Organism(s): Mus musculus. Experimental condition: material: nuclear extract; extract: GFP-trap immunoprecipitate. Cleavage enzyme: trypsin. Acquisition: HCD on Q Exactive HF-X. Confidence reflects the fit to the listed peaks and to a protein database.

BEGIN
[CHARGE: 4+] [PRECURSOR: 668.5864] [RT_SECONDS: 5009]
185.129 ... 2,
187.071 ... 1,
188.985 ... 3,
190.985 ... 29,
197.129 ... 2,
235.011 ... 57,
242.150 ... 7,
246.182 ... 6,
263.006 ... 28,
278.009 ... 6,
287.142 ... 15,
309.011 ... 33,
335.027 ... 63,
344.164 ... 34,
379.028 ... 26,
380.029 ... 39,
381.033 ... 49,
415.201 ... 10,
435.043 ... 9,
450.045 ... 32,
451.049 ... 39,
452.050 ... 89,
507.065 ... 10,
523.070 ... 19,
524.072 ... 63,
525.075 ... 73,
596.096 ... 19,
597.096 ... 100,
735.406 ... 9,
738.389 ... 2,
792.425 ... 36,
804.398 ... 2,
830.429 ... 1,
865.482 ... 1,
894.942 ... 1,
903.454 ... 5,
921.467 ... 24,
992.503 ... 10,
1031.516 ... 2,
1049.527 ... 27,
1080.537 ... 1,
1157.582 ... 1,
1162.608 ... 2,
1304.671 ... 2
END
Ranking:
1. NGPSLTEALENAGIFYEAQYKEVK (90%)
Mods: none | Molecular formula: C120H183N29O40 | Calculated mass: 2670.3177 Da | Precursor error: -0.5 ppm | Organism: Mus musculus | Residues the ladder does not order: N1-L9, N11-I14, Y16-E17, A18-E22, V23-K24
Ions assigned: 246.182 y2+; 1304.671 y10+; 894.942 y15++; 1157.582 y9+; 865.482 y7+; 830.429 y14++